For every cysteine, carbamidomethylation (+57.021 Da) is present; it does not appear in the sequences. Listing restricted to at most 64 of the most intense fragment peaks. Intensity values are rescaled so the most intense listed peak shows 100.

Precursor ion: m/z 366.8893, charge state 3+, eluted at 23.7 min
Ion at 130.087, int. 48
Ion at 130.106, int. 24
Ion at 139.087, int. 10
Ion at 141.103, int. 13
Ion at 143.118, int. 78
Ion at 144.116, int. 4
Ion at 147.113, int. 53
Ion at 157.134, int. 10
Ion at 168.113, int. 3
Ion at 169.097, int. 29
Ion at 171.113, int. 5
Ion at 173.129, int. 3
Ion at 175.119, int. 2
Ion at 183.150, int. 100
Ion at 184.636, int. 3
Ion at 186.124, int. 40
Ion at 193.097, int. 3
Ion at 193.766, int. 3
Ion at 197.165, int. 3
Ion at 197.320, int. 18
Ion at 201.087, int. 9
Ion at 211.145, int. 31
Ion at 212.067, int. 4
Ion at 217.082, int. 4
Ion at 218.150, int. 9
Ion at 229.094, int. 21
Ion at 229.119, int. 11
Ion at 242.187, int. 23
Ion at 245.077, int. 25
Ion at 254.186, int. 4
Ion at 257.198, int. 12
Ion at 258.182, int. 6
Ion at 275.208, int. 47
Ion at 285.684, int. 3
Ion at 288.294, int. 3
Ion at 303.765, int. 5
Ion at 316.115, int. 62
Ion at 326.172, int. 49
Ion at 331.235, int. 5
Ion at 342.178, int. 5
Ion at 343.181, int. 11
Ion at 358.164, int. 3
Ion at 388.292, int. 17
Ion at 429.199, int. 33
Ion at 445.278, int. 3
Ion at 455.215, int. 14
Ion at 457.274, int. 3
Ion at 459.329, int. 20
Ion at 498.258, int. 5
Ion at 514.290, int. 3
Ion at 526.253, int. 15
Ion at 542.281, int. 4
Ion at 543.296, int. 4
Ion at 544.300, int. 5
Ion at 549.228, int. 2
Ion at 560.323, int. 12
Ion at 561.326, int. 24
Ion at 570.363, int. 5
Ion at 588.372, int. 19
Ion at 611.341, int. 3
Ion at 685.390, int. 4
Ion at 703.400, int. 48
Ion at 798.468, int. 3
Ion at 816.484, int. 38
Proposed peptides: {"GKPLDEALKK": "almost certain, 99%"}
Formula: C49H87N13O15 | Monoisotopic mass: 1097.6445 Da | Neutral mass: 1097.646 Da
Ions assigned: 130.087 = y1-NH3 | 147.113 = y1 | 168.113 = b2-H2O | 169.097 = b2-NH3 | 186.124 = b2 | 257.198 = y2-H2O | 258.182 = y2-NH3 | 275.208 = y2 | 285.684 = y5-H2O(2+) | 316.115 = int(DEA) | 326.172 = int(PLD) | 358.164 = int(LDE) | 388.292 = y3 | 429.199 = int(LDEA) | 455.215 = int(PLDE) | 457.274 = y8(2+) | 459.329 = y4 | 526.253 = int(PLDEA) | 570.363 = y5-H2O | 588.372 = y5 | 685.390 = y6-H2O | 703.400 = y6 | 798.468 = y7-H2O | 816.484 = y7

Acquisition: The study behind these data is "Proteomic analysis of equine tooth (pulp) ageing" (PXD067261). Organism of origin: Equus caballus. Experimental condition: material: dental pulp of cheek tooth; extract: guanidine hydrochloride extract. Proteolysis was carried out with trypsin. Source instrument: Q Exactive HF.